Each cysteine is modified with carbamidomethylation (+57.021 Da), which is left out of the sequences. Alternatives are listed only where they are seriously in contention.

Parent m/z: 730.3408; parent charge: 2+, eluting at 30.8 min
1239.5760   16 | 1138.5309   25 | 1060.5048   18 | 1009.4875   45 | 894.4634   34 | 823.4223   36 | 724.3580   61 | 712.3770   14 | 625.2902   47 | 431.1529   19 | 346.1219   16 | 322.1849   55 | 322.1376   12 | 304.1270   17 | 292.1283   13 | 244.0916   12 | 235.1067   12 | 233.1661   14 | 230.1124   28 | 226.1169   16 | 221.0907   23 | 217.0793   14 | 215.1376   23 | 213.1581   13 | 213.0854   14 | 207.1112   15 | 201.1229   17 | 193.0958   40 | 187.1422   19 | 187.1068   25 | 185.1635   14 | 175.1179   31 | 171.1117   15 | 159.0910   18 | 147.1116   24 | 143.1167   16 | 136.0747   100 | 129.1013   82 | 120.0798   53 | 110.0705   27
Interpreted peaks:
mz,ion
120.0798,immonium F
136.0747,immonium Y
143.1167,int(AV-CO)
171.1117,int(AV)
175.1179,y1
187.1068,int(VS)
193.0958,a2
217.0793,int(TD)
221.0907,b2
304.1270,b3-H2O
322.1376,b3
322.1849,y2
346.1219,int(TED)
625.2902,y5
724.3580,y6
823.4223,y7
894.4634,y8
1009.4875,y9
1138.5309,y10
1239.5760,y11
Potential peptides:
1) GYTEDAVVSTDFR - high
Modified residues: none
Chemical formula: C63H94N16O24
Calculated mass: 1458.6627 Da
Precursor mass error: +3.0 ppm
Explained intensity: 62%
Bond coverage: 9 of 12
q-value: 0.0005
Observed mass: 1458.667 Da
Termini: one end was not made by the enzyme
Order not fixed by the main ion series: G1-Y2, S9-D11

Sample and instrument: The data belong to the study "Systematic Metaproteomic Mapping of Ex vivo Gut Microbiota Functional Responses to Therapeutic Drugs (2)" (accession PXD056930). Sample conditions: organism: human gut metagenome; material: feces (ex vivo cultured gut microbiota). Proteins were cut into peptides with trypsin. Spectra from Orbitrap Exploris 480, fragmentation method HCD.